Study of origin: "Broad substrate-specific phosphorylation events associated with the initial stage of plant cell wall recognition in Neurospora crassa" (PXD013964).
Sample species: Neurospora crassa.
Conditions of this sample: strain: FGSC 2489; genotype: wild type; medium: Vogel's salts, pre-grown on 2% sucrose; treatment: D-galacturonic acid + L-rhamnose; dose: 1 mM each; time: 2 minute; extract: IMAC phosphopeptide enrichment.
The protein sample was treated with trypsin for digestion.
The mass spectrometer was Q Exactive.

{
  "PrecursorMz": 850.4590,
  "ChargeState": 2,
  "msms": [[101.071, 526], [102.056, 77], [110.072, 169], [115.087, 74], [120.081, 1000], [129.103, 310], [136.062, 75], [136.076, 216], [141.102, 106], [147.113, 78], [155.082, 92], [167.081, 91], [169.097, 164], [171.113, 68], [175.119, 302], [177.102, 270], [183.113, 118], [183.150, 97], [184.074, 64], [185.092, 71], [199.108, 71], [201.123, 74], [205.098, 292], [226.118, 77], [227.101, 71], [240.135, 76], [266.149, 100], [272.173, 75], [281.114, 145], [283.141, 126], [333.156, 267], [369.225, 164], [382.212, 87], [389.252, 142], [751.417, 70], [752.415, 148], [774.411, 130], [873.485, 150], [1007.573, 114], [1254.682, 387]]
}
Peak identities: Imm-F 120.081, Imm-Q 101.071, y12 1254.682, y1 175.119, b2 205.098, a2 177.102, b3 333.156, int. PA 169.097, y8 873.485, y3 389.252, y7 774.411, int. PAN 283.141, int. PA-CO 141.102, int. PANV 382.212, int. VA 171.113
Match: GFQLPANVVAQADLTR, probability 0.90
Chemical formula: C75H122N22O23; Calculated mass: 1698.9053 Da; Precursor error: -1.1 ppm; Backbone bonds with an ion: 7 of 15